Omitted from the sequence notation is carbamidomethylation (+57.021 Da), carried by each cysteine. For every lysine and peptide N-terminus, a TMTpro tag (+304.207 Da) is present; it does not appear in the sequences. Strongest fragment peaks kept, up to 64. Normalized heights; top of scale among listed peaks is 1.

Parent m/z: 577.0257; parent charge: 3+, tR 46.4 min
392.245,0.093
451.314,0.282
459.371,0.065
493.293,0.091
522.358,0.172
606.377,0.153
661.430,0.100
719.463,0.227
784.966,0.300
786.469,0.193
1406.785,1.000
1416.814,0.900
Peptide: STLLFGQRAK
Probability correct: 0.99
PTMs: only the fixed ones | Chemical formula: C66[13C]14H135N17[15N]4O20 | Theoretical neutral mass: 1728.0543 Da | Share of listed intensity explained: 31% | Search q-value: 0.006 | Protein: Kinesin-1 heavy chain (KIF5B, P33176)
Peaks accounted for: 392.245 = b1 | 451.314 = y1 | 493.293 = b2 | 522.358 = y2 | 606.377 = b3 | 661.430 = y3-NH3 | 719.463 = b4

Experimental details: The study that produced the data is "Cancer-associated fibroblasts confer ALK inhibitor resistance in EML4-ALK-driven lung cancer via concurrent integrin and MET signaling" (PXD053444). The sample comes from Homo sapiens. Urea lysis, reduction/alkylation, Lys-C digestion, TMTpro 16-plex labelling, pooling, high-pH reversed-phase fractionation into 24 concatenated fractions; nanoLC C18 120-min gradient, Q Exactive HF-X, top-20 DDA. Experimental condition: run type: fraction series; extract: whole proteome (no phospho-enrichment); tmt channels: vehicle (DMSO) or ALK inhibitor (AL1), monoculture or coculture with fibroblasts, 4 replicates each; fraction: 07.